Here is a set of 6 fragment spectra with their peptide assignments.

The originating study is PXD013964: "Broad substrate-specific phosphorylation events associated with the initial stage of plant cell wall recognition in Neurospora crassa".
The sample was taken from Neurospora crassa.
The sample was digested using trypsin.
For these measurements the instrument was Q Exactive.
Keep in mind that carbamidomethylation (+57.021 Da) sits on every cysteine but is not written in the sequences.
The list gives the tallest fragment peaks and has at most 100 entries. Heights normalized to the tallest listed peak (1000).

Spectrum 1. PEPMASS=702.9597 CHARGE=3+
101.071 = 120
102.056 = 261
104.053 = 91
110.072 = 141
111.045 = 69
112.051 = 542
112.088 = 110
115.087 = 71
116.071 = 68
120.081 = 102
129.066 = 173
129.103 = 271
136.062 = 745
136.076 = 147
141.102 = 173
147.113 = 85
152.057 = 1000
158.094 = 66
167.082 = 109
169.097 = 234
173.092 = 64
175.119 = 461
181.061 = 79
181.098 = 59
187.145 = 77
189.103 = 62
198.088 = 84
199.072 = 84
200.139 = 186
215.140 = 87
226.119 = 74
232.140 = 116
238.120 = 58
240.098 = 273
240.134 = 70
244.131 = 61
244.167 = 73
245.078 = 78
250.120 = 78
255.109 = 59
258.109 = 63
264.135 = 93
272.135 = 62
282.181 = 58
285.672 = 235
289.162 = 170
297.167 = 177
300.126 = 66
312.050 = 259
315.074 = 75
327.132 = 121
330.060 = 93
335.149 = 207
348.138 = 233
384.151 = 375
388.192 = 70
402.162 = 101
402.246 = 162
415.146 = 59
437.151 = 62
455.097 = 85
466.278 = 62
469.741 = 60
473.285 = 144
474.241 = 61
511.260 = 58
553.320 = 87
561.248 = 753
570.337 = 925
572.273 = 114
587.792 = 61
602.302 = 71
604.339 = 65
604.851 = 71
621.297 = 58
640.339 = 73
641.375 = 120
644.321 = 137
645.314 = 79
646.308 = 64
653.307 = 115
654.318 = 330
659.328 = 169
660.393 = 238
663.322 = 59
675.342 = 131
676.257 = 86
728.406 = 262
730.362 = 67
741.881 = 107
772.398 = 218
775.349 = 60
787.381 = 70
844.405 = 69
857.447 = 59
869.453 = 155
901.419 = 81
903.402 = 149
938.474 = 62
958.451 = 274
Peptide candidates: {"ITGEHS[Phospho]ADDDEESAPALGGR": "probable, 90%", "IT[Phospho]GEHSADDDEESAPALGGR": "outside chance, 10%"}
Localization is not certain.
Modifications: phosphorylation on S6 | Precursor mass error: +1.6 ppm | Protein match: ER lumen protein retaining receptor (NCU03214, Q7SGV5) | Precursor neutral mass: 2105.857 Da
Marked peaks, assuming the first: 102.056 (imm(E)), 110.072 (imm(H)), 112.088 (imm(R-NH3)), 158.094 (y1-NH3), 175.119 (y1), 187.145 (a2), 215.140 (b2), 232.140 (y2), 240.134 (int APA), 244.167 (a3), 272.135 (y3-NH3), 282.181 (int PAL), 285.672 (y6(2+)), 289.162 (y3), 402.246 (y4), 473.285 (y5), 570.337 (y6), 641.375 (y7), 728.406 (y8), 857.447 (y9)

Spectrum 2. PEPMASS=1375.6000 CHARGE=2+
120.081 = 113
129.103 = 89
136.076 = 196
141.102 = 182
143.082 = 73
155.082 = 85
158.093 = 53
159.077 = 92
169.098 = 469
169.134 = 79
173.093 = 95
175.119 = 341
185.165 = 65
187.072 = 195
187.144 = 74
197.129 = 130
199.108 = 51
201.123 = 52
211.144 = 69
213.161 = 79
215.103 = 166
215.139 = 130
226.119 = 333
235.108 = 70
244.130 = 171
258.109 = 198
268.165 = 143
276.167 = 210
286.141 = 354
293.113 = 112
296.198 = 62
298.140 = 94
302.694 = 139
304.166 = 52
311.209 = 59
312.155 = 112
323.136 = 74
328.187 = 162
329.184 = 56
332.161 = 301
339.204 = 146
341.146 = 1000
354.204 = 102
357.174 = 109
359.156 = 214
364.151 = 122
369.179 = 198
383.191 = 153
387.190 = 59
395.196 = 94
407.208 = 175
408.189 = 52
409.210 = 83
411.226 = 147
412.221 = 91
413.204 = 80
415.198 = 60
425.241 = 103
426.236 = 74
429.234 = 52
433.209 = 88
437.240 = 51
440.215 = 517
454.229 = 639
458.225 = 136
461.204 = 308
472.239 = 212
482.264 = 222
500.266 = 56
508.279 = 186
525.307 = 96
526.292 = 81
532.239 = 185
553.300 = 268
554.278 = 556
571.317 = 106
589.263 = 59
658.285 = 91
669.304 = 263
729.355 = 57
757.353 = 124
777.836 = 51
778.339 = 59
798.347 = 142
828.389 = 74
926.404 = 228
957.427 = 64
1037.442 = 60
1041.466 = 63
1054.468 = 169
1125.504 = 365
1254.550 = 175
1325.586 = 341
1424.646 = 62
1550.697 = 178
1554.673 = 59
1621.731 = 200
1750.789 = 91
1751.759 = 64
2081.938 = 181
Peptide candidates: {"VDAATLPAYEAGS[Phospho]VAEAQQEDFMTR": "secure, 99%"}
Modifications: phosphorylation on S13 | Precursor mass error: -3.2 ppm | Protein match: Amino acid permease NAAP1 (pmg, Q1K4N1) | Precursor neutral mass: 2749.185 Da
Marked peaks: 120.081 (imm(F)), 136.076 (imm(Y)), 158.093 (y1-NH3), 175.119 (y1), 215.103 (b2), 226.119 (int AAT-H2O), 244.130 (int AAT), 258.109 (int DAA), 276.167 (y2), 286.141 (b3), 329.184 (a4), 332.161 (int PAY), 357.174 (b4), 359.156 (int DAAT), 364.151 (int AYE), 407.208 (y3), 440.215 (b5-H2O), 458.225 (b5), 461.204 (int PAYE), 532.239 (int PAYEA), 553.300 (b6-H2O), 554.278 (y4), 571.317 (b6), 589.263 (int PAYEAG), 669.304 (y5), 798.347 (y6), 926.404 (y7), 957.427 (y17-H3PO4(2+)), 1037.442 (y8-NH3), 1041.466 (y19-H3PO4(2+)), 1054.468 (y8), 1125.504 (y9), 1254.550 (y10), 1325.586 (y11), 1424.646 (y12), 1550.697 (y14-H3PO4), 1621.731 (y15-H3PO4), 1750.789 (y16-H3PO4), 2081.938 (b20)

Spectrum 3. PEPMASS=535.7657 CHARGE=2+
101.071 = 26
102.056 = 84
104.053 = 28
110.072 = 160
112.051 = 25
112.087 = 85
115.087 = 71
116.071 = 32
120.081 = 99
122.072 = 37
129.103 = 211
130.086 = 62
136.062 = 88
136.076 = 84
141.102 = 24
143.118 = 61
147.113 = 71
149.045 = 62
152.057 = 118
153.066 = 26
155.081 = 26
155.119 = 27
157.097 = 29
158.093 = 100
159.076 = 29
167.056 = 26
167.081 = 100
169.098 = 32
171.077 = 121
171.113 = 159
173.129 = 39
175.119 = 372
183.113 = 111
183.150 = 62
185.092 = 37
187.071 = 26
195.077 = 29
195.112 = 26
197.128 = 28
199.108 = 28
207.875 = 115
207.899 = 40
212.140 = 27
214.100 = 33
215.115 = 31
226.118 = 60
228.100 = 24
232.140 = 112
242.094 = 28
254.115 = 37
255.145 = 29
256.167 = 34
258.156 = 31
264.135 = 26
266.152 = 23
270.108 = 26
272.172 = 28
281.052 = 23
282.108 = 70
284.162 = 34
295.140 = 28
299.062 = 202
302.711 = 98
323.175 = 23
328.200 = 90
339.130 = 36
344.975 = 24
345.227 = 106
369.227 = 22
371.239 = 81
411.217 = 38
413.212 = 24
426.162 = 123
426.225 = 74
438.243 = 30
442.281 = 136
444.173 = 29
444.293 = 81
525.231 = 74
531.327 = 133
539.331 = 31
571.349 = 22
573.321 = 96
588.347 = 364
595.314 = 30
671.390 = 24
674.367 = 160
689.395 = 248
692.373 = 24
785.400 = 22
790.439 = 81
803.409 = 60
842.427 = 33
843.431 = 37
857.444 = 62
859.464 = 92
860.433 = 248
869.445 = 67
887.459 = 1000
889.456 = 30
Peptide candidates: {"LS[Phospho]TTGSVLGR": "secure, 99%"}
Modifications: phosphorylation on S2 | Precursor mass error: -0.0 ppm | Protein match: Oxysterol binding protein 1 (NCU00579, V5IQK7) | Precursor neutral mass: 1069.517 Da
Marked peaks: 112.087 (imm(R-NH3)), 158.093 (y1-NH3), 175.119 (y1), 183.113 (b2-H3PO4), 215.115 (y2-NH3), 232.140 (y2), 284.162 (b3-H3PO4), 328.200 (y3-NH3), 345.227 (y3), 444.293 (y4), 531.327 (y5), 588.347 (y6), 671.390 (y7-H2O), 689.395 (y7), 790.439 (y8), 859.464 (y9-H3PO4)

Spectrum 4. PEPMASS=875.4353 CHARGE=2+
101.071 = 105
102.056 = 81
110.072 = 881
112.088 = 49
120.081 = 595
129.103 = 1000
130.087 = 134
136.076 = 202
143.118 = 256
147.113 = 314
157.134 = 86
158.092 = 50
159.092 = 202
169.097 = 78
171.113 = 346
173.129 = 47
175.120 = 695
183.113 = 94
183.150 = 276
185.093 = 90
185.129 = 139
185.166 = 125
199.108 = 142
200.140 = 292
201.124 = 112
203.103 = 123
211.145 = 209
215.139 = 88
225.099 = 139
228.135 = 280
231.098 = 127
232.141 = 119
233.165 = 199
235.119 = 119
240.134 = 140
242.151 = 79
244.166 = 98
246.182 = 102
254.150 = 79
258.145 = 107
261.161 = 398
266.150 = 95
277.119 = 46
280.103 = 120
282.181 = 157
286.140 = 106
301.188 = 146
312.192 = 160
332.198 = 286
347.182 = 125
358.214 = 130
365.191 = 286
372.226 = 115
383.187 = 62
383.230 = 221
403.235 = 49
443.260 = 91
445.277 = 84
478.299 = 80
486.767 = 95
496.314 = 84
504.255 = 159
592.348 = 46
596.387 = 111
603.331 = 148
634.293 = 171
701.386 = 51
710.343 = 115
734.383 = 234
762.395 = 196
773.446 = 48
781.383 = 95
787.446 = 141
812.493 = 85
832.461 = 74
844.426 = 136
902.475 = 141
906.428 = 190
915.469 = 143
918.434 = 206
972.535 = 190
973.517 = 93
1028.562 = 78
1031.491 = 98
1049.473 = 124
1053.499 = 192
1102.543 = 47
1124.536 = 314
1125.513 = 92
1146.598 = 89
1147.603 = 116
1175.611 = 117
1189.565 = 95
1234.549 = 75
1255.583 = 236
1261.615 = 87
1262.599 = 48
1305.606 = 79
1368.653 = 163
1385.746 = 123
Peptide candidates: {"LFAIANAMHAGYTVDR": "probable, 90%"}
Modifications: none | Precursor mass error: -6.2 ppm | Protein match: Multifunctional protein pyr-3 (pyr-3, Q7S8A6) | Precursor neutral mass: 1748.856 Da
Marked peaks: 110.072 (imm(H)), 120.081 (imm(F)), 136.076 (imm(Y)), 158.092 (y1-NH3), 175.120 (y1), 233.165 (a2), 261.161 (b2), 332.198 (b3), 403.235 (int FAIA), 445.277 (b4), 701.386 (b7), 710.343 (y6), 781.383 (y7), 918.434 (y8), 1031.491 (y9-H2O), 1049.473 (y9), 1234.549 (y11), 1305.606 (y12)

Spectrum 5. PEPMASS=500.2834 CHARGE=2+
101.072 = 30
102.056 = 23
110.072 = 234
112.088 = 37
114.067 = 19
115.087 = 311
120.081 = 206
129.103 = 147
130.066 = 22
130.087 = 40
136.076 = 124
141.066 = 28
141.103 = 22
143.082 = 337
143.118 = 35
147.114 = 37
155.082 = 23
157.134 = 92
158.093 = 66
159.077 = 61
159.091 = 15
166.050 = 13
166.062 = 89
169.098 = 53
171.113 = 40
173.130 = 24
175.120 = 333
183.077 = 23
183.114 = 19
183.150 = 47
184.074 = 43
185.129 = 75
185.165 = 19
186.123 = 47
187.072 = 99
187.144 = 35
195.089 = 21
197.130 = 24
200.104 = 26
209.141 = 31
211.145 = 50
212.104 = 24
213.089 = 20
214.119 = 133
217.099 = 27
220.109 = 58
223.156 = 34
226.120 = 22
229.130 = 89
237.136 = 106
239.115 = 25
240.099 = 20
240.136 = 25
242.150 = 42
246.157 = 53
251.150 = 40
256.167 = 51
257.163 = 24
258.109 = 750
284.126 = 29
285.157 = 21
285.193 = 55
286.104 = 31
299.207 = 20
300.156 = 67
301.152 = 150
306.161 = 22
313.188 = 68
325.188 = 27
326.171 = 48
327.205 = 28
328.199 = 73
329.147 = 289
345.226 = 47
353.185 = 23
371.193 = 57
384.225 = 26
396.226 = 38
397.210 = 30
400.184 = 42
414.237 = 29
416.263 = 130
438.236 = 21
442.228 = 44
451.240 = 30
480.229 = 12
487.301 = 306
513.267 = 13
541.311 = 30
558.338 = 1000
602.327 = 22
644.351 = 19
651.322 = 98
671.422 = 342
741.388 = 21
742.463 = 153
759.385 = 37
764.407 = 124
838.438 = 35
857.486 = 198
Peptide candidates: {"AADAIAAAVAR": "secure, 99%"}
Modifications: none | Precursor mass error: +1.4 ppm | Protein match: Cytoskeleton assembly control protein Sla2 (eat-2, Q7SDY1) | Precursor neutral mass: 998.552 Da
Marked peaks: 112.088 (imm(R-NH3)), 115.087 (a2), 143.082 (b2), 143.118 (int AV-CO), 157.134 (int AI-CO), 158.093 (y1-NH3), 159.077 (int AD-CO), 171.113 (int AV), 175.120 (y1), 185.129 (int AI), 187.072 (int AD), 214.119 (int AAA), 229.130 (y2-NH3), 240.099 (b3-H2O), 242.150 (int AAV), 246.157 (y2), 256.167 (int AIA), 258.109 (b3), 300.156 (int DAI), 301.152 (a4), 313.188 (int AAAV), 327.205 (int AIAA), 328.199 (y3-NH3), 329.147 (b4), 345.226 (y3), 371.193 (int ADAI), 414.237 (a5), 416.263 (y4), 442.228 (b5), 487.301 (y5), 513.267 (b6), 541.311 (y6-NH3), 558.338 (y6), 671.422 (y7), 742.463 (y8), 857.486 (y9)

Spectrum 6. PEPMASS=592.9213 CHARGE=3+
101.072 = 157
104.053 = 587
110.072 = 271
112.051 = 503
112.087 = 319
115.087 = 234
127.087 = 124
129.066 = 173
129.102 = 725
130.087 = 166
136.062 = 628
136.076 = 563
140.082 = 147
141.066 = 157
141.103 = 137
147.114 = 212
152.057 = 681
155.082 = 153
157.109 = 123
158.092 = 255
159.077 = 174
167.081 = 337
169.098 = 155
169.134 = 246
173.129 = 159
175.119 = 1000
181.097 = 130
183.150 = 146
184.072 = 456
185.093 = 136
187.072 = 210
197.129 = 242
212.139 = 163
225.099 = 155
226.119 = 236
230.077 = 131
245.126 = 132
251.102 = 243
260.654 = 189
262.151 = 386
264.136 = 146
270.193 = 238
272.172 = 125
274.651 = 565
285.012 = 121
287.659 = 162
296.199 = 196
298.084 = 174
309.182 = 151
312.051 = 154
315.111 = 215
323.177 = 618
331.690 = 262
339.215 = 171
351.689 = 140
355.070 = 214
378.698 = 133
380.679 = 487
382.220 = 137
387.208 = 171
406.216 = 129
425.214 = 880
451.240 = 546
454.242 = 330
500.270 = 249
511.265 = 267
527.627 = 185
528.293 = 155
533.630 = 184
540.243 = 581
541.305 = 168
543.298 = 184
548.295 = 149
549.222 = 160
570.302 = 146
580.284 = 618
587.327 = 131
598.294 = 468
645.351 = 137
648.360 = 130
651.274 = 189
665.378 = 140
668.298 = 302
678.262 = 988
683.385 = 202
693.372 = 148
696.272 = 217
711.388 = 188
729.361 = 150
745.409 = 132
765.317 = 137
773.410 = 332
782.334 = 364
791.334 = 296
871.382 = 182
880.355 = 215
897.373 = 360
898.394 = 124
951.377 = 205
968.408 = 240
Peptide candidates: {"RLS[Phospho]DGSIADNQDYSR": "secure, 99%"}
Modifications: phosphorylation on S3 | Precursor mass error: -3.1 ppm | Protein match: WSC-1 (wsc-1, V5IKT6) | Precursor neutral mass: 1775.742 Da
Marked peaks: 101.072 (imm(Q)), 112.087 (imm(R-NH3)), 127.087 (b2-NH3(2+)), 136.076 (imm(Y)), 157.109 (y1-H2O), 158.092 (y1-NH3), 175.119 (y1), 245.126 (y2-NH3), 262.151 (y2), 270.193 (b2), 339.215 (b3-H3PO4), 425.214 (y3), 454.242 (b4-H3PO4), 511.265 (b5-H3PO4), 540.243 (y4), 598.294 (b6-H3PO4), 651.274 (y5-NH3), 668.298 (y5), 678.262 (b6-H2O), 696.272 (b6), 765.317 (y6-NH3), 897.373 (y7), 951.377 (y8-NH3), 968.408 (y8)